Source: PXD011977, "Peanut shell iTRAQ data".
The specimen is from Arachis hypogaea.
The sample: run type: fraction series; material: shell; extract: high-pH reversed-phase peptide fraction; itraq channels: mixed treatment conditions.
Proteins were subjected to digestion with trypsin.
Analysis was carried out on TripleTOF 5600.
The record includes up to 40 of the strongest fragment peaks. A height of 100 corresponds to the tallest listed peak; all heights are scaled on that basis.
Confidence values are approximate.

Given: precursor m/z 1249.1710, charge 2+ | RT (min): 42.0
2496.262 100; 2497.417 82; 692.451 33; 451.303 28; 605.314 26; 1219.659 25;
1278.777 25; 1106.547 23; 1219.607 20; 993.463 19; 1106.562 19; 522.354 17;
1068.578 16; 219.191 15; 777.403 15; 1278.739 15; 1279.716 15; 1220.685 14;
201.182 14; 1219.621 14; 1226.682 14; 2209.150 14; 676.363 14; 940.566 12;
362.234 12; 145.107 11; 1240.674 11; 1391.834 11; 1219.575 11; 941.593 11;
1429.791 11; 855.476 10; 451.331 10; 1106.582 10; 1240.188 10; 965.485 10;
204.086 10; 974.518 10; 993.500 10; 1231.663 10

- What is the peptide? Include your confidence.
  [iTRAQ8plex]-GQDATSELLPINFDGLAK[iTRAQ8plex] (99%)

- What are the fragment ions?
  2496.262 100 [none]; 2497.417 82 [none]; 692.451 33 [y4+]; 451.303 28 [none]; 605.314 26 [b3+]; 1219.659 25 [b9+];
1278.777 25 [none]; 1106.547 23 [none]; 1219.607 20 [none]; 993.463 19 [b7+]; 1106.562 19 [b8+]; 522.354 17 [y2+];
1068.578 16 [y7+]; 219.191 15 [none]; 777.403 15 [b5+]; 1278.739 15 [y9+]; 1279.716 15 [none]; 1220.685 14 [none];
201.182 14 [none]; 1219.621 14 [none]; 1226.682 14 [none]; 2209.150 14 [none]; 676.363 14 [b4+]; 940.566 12 [none];
362.234 12 [b1+]; 145.107 11 [none]; 1240.674 11 [p-NH3++]; 1391.834 11 [y10+]; 1219.575 11 [none]; 941.593 11 [none];
1429.791 11 [b11+]; 855.476 10 [none]; 451.331 10 [none]; 1106.582 10 [none]; 1240.188 10 [p-H2O++]; 965.485 10 [a7+];
204.086 10 [none]; 974.518 10 [none]; 993.500 10 [none]; 1231.663 10 [none]

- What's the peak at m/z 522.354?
  It is y2+ at m/z 522.354: the last 2 residues (AK), charge 1+.

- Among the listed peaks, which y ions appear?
  y2, y4, y7, y9 and y10.

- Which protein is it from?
  Pyruvate kinase (Ahy_A02g005572, A0A445E7K7), residues 186 to 203.